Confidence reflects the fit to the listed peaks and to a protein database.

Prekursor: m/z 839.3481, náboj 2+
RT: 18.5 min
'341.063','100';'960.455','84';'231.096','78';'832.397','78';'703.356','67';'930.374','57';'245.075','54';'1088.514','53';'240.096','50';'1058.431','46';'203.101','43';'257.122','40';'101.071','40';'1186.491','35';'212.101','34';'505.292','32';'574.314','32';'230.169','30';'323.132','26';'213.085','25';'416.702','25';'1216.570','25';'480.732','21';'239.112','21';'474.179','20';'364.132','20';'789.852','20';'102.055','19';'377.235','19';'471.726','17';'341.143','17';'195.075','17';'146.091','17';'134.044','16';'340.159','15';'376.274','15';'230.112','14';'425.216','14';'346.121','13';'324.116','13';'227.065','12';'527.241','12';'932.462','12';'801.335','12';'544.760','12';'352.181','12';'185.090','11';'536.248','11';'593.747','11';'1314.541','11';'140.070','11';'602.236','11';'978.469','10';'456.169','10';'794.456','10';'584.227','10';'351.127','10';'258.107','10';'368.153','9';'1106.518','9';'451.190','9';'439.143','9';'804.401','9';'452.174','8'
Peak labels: 101.07 [imm Q] | 102.06 [imm E] | 134.04 [y1] | 203.10 [internal TE-CO] | 212.10 [internal QT-H2O] | 213.09 [internal TE-H2O] | 230.11 [internal QT] | 230.17 [whole tag] | 231.10 [internal TE] | 240.10 [internal EQ-H2O] | 245.08 [y2-H2O] | 257.12 [internal QQ] | 258.11 [internal EQ] | 346.12 [y3-H2O] | 364.13 [y3] | 377.24 [b1] | 474.18 [y4-H2O] | 505.29 [b2] | 574.31 [b3-H3PO4] | 602.24 [y5-H2O] | 703.36 [b4-H3PO4] | 801.34 [b4] | 832.40 [b5-H3PO4] | 930.37 [b5] | 960.46 [b6-H3PO4] | 1058.43 [b6] | 1088.51 [b7-H3PO4] | 1186.49 [b7] | 1216.57 [b8-H3PO4] | 1314.54 [b8]
Rank 1: (+229.16)-FQS(+79.97)EEQQQTED (99%)
Mods: a TMT 6/10/11-plex tag on the N-terminus and phosphorylation on S3
Theoretical neutral mass: 1676.6770 Da
Matched intensity: 66%
Protein match: Beta-casein (CSN2, P02666)
Taxon: Bos taurus
Neutral mass: 1676.682 Da

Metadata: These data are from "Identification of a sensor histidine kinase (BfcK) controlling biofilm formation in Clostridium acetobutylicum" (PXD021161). Origin (species): Clostridium acetobutylicum. The peptides come from proteins digested with trypsin. Precursors were fragmented using HCD; instrument: Q Exactive.